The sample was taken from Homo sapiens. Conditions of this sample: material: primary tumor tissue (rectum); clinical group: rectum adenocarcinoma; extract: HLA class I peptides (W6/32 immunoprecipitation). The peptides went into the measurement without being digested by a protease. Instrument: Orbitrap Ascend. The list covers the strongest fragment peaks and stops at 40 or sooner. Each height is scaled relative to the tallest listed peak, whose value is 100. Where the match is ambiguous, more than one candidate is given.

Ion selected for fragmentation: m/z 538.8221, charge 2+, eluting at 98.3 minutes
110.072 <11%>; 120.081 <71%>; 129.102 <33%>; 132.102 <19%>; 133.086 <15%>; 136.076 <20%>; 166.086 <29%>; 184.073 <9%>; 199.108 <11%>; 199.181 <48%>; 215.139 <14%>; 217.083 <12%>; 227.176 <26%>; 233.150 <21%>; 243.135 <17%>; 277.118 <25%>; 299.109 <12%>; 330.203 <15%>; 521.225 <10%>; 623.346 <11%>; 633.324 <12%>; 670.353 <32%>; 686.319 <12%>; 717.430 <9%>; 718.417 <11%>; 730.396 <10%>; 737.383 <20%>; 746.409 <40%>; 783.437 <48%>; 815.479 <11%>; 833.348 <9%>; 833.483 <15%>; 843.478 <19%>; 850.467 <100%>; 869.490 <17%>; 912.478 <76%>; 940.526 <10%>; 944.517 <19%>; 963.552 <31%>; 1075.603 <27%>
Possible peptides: {"ILLNFSEKL": "98%"}
Mods: none
Chemical formula: C51H85N11O14
Calculated monoisotopic mass: 1075.6277 Da
Precursor error: +1.8 ppm
Protein match: FH2 domain-containing protein 1 (FHDC1, Q9C0D6)
Location: 351-359
Protein's organism: Homo sapiens
Observed mass: 1075.630 Da
Order not fixed by the main ion series: F5-K8
Annotation: 120.081 is imm. F; 132.102 is y1; 199.181 is a2; 227.176 is b2; 623.346 is y5; 737.383 is y6; 850.467 is y7; 963.552 is y8